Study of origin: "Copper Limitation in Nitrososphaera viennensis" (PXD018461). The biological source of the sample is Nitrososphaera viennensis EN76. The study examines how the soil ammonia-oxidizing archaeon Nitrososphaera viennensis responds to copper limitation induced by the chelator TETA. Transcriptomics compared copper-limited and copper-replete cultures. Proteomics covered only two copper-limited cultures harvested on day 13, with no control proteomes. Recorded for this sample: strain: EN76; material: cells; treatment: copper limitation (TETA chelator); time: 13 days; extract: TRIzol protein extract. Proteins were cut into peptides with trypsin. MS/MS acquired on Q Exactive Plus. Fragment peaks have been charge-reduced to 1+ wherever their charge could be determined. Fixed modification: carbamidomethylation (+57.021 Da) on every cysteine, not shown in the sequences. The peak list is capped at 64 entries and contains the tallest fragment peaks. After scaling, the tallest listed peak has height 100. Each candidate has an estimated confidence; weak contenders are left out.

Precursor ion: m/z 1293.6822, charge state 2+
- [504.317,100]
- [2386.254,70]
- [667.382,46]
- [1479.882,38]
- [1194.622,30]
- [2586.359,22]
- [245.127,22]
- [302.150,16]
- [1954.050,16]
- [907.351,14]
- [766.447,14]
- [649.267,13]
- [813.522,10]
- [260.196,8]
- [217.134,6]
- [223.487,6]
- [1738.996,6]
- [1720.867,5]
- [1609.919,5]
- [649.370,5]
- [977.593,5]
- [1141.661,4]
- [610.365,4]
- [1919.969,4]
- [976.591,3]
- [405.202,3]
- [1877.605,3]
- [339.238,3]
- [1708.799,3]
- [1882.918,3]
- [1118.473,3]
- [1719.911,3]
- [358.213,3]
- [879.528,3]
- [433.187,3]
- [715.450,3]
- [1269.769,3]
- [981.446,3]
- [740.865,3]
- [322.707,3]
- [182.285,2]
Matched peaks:
- 260.196: y2
- 504.317: y4
- 667.382: y5
- 766.447: y6
- 879.528: y7
- 1141.661: y9
- 1269.769: y10
- 1479.882: y12
- 1954.050: y16
- 2386.254: y20
- 1919.969: b17
- 2586.359: precursor
- 217.134: internal PF-CO
- 245.127: internal PF
- 302.150: internal PGF
- 339.238: internal PLK
- 358.213: internal PFI
- 433.187: internal PGFM
- 649.267: internal PGFMTD
Best match: VTPGFMTDEEPLKYVIVYPFIK
How sure: strong, 90%
Calculated monoisotopic mass: 2585.3491 Da
Error: +0.3 ppm
Explained intensity: 76%
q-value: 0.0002
Neutral mass: 2585.350 Da
Order not shown by the fragments: V1-T2, P3-M6, T7-E10, P11-L12, Y14-V15, P19-F20, I21-K22